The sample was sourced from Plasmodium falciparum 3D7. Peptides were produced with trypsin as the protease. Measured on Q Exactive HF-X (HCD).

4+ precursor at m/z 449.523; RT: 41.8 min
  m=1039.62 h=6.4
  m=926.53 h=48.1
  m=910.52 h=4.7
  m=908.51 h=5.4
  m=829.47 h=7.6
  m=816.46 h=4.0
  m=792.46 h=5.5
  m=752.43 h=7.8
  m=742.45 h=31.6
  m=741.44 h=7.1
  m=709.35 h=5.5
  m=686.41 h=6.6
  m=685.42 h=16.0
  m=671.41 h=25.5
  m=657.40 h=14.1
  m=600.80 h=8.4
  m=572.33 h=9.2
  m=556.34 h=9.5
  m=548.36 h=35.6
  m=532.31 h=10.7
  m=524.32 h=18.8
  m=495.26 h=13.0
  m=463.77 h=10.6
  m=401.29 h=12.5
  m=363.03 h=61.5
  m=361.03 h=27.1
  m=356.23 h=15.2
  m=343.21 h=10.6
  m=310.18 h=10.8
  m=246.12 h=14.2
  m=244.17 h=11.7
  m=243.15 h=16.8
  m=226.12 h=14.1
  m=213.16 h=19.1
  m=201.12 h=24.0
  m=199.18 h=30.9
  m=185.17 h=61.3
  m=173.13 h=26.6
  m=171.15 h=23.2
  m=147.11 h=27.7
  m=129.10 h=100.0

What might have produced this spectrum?
  IVTSLNKIPSPLKEQK (0.99)

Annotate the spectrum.
y1-H2O (129.10), y1 (147.11), a2 (185.17), b2 (213.16), LNK internal (356.23), y8++ (463.77), y4 (532.31), y13++ (741.44), y6 (742.45), y7 (829.47), y8-H2O (908.51), y8 (926.53), y9 (1039.62)

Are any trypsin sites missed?
The sequence shows 2: after K7 and K13.

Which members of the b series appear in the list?
b2.

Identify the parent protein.
Uncharacterized protein (PF3D7_0210900, O96191), residues 251 to 266.

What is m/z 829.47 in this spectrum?
The m/z 829.47 peak is y7, meaning the last 7 residues (SPLKEQK), charge 1+.